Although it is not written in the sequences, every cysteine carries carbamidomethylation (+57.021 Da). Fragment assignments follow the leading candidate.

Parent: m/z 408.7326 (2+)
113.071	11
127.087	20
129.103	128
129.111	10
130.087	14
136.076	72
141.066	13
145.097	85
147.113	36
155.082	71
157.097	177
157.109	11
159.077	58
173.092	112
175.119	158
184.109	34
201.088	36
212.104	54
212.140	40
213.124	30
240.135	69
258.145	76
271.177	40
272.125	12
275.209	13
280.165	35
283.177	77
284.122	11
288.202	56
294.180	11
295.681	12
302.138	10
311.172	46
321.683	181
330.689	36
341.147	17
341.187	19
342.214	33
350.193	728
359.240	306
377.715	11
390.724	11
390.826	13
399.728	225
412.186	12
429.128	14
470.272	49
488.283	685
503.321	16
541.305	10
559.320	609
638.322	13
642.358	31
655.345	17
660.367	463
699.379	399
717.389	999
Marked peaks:
717.389 → y7
350.193 → y7-H2O++
488.283 → y4
559.320 → y5
660.367 → y6
699.379 → y7-H2O
359.240 → y3
399.728 → precursor-H2O++
321.683 → y6-H2O++
157.097 → b2
175.119 → y1
129.103 → a2
173.092 → TA internal
145.097 → TA-CO internal
258.145 → b3
155.082 → TA-H2O internal
240.135 → b3-H2O
159.077 → GT internal
288.202 → y2
470.272 → y4-H2O
311.172 → b4-H2O
271.177 → y2-NH3
330.689 → y6++
201.088 → AE internal
280.165 → y5++
342.214 → y3-NH3
141.066 → GT-H2O internal
272.125 → AEA internal
157.109 → y1-H2O
284.122 → TAE-H2O internal
541.305 → y5-H2O
302.138 → TAE internal
ID: VGTAEALR
Estimated confidence: secure, 99%
Could also be: none
Mass error: +0.6 ppm

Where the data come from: Sample: Homo sapiens. Fragment ions were generated by HCD.